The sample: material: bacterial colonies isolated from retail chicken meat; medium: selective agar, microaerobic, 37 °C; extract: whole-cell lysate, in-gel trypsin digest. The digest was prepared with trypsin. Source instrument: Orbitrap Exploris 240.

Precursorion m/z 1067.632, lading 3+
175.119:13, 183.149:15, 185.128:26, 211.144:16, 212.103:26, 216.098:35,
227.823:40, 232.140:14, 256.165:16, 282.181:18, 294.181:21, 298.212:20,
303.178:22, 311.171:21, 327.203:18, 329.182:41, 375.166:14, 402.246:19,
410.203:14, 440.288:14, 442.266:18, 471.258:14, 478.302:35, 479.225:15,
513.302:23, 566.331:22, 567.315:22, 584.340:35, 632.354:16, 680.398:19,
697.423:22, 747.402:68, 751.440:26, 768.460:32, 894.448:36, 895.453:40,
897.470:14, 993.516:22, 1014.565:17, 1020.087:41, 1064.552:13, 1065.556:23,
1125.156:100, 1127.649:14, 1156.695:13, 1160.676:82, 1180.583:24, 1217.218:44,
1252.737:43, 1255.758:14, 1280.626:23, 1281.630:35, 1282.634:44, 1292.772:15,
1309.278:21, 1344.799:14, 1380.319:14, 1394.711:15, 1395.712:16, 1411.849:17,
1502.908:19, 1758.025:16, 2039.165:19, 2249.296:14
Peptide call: NTLIAALAIAPLPAILVFRDLGPLPGDALFK
Chance of being right: 99%
Formula: C153H250N36O38 | Explained intensity: 59% | Bond coverage: 15 of 30 | Neutral mass: 3199.874 Da | Stretches of unproven order: N1-T2, P11-L12, P13-D20, G22-L24, P25-D27, A28-L29, F30-K31
What each peak is:
175.119:13 [unknown], 183.149:15 [int. PL-CO], 185.128:26 [unknown], 211.144:16 [int. PL], 212.103:26 [unknown], 216.098:35 [b2],
227.823:40 [unknown], 232.140:14 [unknown], 256.165:16 [int. IAA], 282.181:18 [int. IAP], 294.181:21 [y2], 298.212:20 [unknown],
303.178:22 [unknown], 311.171:21 [b3-H2O], 327.203:18 [int. AALA], 329.182:41 [b3], 375.166:14 [unknown], 402.246:19 [unknown],
410.203:14 [unknown], 440.288:14 [unknown], 442.266:18 [b4], 471.258:14 [unknown], 478.302:35 [y4], 479.225:15 [unknown],
513.302:23 [b5], 566.331:22 [b6-H2O], 567.315:22 [b6-NH3], 584.340:35 [b6], 632.354:16 [unknown], 680.398:19 [b7-NH3],
697.423:22 [b7], 747.402:68 [y7], 751.440:26 [b8-NH3], 768.460:32 [b8], 894.448:36 [unknown], 895.453:40 [unknown],
897.470:14 [unknown], 993.516:22 [unknown], 1014.565:17 [y10], 1020.087:41 [y19^2], 1064.552:13 [unknown], 1065.556:23 [unknown],
1125.156:100 [y21^2], 1127.649:14 [y11], 1156.695:13 [unknown], 1160.676:82 [y22^2], 1180.583:24 [unknown], 1217.218:44 [y23^2],
1252.737:43 [y24^2], 1255.758:14 [unknown], 1280.626:23 [unknown], 1281.630:35 [unknown], 1282.634:44 [unknown], 1292.772:15 [unknown],
1309.278:21 [y25^2], 1344.799:14 [y26^2], 1380.319:14 [y27^2], 1394.711:15 [unknown], 1395.712:16 [unknown], 1411.849:17 [unknown],
1502.908:19 [unknown], 1758.025:16 [unknown], 2039.165:19 [y19], 2249.296:14 [y21]
Another precursor seems to contribute: IALIDGQWVAFPNYSQLTDAVFDMVVAGR (3+), giving y1 175.119, b2 185.128, y2 232.140, b3 298.212, y3 303.178, y4 402.246, y6 632.354, y8 894.448, y9 993.516, y10 1064.552, y12 1280.626